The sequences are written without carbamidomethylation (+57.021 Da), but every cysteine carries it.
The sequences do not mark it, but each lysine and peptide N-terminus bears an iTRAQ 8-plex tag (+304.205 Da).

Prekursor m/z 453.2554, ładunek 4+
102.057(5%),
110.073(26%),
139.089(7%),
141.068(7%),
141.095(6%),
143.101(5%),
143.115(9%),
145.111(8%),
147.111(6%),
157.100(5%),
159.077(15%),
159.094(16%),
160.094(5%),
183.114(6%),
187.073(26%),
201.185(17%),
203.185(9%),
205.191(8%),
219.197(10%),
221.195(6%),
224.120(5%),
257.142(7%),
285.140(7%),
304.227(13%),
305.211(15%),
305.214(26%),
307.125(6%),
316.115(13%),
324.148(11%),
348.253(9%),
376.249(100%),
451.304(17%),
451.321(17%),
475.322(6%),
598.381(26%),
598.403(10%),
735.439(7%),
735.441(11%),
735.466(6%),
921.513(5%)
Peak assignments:
  451.321 y1
  598.381 y2
  735.441 y3
  921.513 y4
  376.249 b1
  475.322 b2
  348.253 a1
  316.115 internal-GEE
  110.073 immonium H
  159.094 immonium W
  305.211 intact tag
Top candidate: AVGEEVWHFK [almost certain, 99%]
Chemical formula: C71[13C]14H128N20[15N]2O21
Calculated monoisotopic mass: 1809.0035 Da
Mass error: -6.1 ppm
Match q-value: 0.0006

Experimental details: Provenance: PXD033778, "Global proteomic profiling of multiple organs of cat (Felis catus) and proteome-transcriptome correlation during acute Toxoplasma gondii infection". Sampled organism(s): Felis catus. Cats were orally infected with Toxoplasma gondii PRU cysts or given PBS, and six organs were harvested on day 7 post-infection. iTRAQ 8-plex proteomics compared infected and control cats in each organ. Recorded for this sample: time: 7 days post-infection. The protein sample was treated with trypsin for digestion. Tandem mass spectra were obtained on TripleTOF 5600.